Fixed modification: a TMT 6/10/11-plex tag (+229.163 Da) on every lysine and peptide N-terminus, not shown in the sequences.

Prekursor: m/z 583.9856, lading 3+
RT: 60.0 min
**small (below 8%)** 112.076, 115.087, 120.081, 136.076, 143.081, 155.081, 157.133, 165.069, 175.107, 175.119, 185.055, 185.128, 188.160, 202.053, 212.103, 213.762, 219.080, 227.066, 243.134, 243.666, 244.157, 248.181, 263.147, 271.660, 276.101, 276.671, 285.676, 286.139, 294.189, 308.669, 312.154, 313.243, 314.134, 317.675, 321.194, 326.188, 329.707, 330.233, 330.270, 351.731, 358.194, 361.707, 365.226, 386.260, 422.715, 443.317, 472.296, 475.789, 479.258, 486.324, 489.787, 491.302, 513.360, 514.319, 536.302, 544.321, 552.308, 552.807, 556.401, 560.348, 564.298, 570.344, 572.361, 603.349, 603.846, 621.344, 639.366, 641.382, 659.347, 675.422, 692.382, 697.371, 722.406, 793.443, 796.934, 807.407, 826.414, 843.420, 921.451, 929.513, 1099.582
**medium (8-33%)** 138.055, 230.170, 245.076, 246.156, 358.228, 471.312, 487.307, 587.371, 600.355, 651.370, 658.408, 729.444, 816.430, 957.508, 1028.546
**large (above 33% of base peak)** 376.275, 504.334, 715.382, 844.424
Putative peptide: QLEDELAAM(ox)QK
Probability: 0.99
Mods: oxidation on M9
Molecular formula: C69[13C]8H130N16[15N]2O25S
Calculated monoisotopic mass: 1748.9384 Da
Explained intensity: 76%
Protein match: Nucleoporin 210 like (TPM3, A0A5F5PGV6)
Position in protein: 39-49
Taxon: Equus caballus
Neutral mass: 1748.935 Da
Matched peaks: 376.275 -> y1, 504.334 -> y2, 651.370 -> y3, 326.188 -> y3^2, 722.406 -> y4, 361.707 -> y4^2, 793.443 -> y5, 358.228 -> b1, 471.312 -> b2, 600.355 -> b3, 715.382 -> b4, 844.424 -> b5, 957.508 -> b6, 1028.546 -> b7, 1099.582 -> b8, 486.324 -> y2-H2O, 487.307 -> y2-NH3, 244.157 -> y2-NH3^2, 587.371 -> y3-CH4SO, 294.189 -> y3-CH4SO^2, 317.675 -> y3-NH3^2, 658.408 -> y4-CH4SO, 329.707 -> y4-CH4SO^2, 729.444 -> y5-CH4SO, 697.371 -> b4-H2O, 826.414 -> b5-H2O, 330.233 -> a1, 443.317 -> a2, 572.361 -> a3, 816.430 -> a5, 929.513 -> a6, 115.087 -> internal AA-CO, 143.081 -> internal AA, 157.133 -> internal LA-CO, 185.128 -> internal LA, 219.080 -> internal AM(ox), 227.066 -> internal ED-H2O, 243.134 -> internal LE, 245.076 -> internal ED, 276.101 -> internal M(ox)Q, 230.170 -> intact tag

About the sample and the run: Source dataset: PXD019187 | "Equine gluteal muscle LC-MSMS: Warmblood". Taxonomy: Equus caballus. The peptides result from digestion with trypsin. Acquisition instrument: Q Exactive HF.